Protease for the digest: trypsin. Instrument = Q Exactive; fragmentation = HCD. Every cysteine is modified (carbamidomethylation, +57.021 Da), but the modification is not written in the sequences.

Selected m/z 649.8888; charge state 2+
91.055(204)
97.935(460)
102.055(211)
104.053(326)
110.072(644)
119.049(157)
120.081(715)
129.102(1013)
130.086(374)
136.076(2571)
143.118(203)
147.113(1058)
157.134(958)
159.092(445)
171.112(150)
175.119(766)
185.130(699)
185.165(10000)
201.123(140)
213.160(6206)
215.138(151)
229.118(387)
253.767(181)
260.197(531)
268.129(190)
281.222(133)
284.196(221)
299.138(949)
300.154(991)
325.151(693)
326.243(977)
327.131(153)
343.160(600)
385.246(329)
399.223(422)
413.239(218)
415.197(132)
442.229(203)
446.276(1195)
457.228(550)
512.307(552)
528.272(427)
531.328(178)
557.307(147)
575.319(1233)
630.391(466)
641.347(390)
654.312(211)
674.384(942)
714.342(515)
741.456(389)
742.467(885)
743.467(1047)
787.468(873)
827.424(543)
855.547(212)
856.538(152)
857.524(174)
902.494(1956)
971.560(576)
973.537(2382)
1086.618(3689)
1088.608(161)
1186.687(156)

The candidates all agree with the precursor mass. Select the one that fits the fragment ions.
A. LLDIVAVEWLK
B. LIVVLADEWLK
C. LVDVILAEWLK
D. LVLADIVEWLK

Candidate D: LVLADIVEWLK. Totals of matched b and y ions: 5 for A, 6 for B, 6 for C and 12 for D.

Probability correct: 0.99
Fragment annotation: 102.055 E immonium, 129.102 y1-H2O, 130.086 y1-NH3, 147.113 y1, 157.134 int LA-CO, 159.092 W immonium, 185.130 int LA, 185.165 a2, 201.123 int DI-CO, 213.160 b2, 229.118 int DI, 260.197 y2, 284.196 int VLA, 300.154 int LAD, 326.243 b3, 399.223 int VLAD, 413.239 int LADI, 415.197 int VEW, 446.276 y3, 457.228 int DIVE, 512.307 b5, 557.307 y4-H2O, 575.319 y4, 674.384 y5, 787.468 y6, 902.494 y7, 973.537 y8, 1086.618 y9